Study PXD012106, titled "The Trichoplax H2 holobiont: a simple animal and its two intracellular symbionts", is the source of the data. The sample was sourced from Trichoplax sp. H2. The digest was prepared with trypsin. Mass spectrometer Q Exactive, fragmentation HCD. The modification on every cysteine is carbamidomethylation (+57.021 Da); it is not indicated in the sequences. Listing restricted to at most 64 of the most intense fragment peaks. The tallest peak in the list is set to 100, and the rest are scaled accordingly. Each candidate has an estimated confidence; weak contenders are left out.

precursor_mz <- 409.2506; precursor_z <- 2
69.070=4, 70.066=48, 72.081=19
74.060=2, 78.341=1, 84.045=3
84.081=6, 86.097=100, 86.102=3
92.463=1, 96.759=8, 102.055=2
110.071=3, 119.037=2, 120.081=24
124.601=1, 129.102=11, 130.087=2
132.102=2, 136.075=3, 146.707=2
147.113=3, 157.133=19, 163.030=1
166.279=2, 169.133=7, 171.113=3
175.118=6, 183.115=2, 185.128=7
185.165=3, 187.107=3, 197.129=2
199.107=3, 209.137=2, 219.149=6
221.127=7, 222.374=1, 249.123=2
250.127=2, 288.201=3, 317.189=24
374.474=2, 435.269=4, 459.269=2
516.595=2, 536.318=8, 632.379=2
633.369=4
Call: IAPTFLR
Estimated confidence: highly likely, 95%
Modifications: none | Chemical formula: C39H64N10O9 | Mass error: +1.1 ppm | Intensity explained: 69% | Cleavages seen: 5 of 6 | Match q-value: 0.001 | From protein: Selenoprotein O (TRIADDRAFT_21587, B3RPL3) | Protein positions: 199-205 | Precursor neutral mass: 816.487 Da | Order not shown by the fragments: I1-A2
Identified fragments: immonium L/I = 86.097, immonium P = 70.066, immonium F = 120.081, y5^2+ = 317.189, a2 = 157.133, y4 = 536.318, b2 = 185.128, int TF-CO = 221.127, y1 = 175.118, y3 = 435.269, y5 = 633.369, y2 = 288.201, int PT = 199.107, int PT-CO = 171.113, immonium T = 74.060, int TF = 249.123